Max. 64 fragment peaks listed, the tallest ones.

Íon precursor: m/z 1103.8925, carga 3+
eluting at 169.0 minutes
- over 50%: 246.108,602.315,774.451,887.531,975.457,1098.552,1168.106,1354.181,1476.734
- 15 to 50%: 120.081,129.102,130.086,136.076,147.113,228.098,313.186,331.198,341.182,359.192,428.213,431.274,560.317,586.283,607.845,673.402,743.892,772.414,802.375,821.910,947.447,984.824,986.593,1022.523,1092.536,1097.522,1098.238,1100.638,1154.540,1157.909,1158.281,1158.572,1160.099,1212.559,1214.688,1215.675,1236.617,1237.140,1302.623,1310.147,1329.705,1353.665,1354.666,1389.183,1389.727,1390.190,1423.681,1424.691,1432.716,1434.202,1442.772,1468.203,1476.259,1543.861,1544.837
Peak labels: 147.113: y1, 431.274: y3, 560.317: y4, 673.402: y5, 774.451: y6, 887.531: y7, 986.593: y8, 1100.638: y9, 1214.688: y10, 607.845: y10++, 1329.705: y11, 1442.772: y12, 1543.861: y13, 772.414: y13++, 1168.106: y19++, 1236.617: y20++, 1310.147: y21++, 1353.665: y22++, 1389.183: y23++, 1432.716: y24++, 1476.259: y25++, 246.108: b3, 359.192: b4, 975.457: b10, 802.375: b15++, 129.102: y1-H2O, 130.086: y1-NH3, 228.098: b3-H2O, 341.182: b4-H2O, 428.213: b5-H2O, 586.283: b7-H2O, 331.198: a4, 120.081: immonium F, 136.076: immonium Y
Best candidate: SGTISSASFHPQQFQYTLDNNVLTLEQRK
How sure: 99%
PTMs: none | Elemental formula: C145H225N41O48 | Monoisotopic mass: 3308.6426 Da | Mass error: +4.0 ppm | Explained intensity: 55% | Bond coverage: 21 of 28 | Order not shown by the fragments: S1-T3, P11-Q15, Q27-R28

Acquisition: Material from Homo sapiens was analysed. Conditions of this sample: method: Q Exactive, LC-MS/MS. The technique used to fragment the peptides was HCD.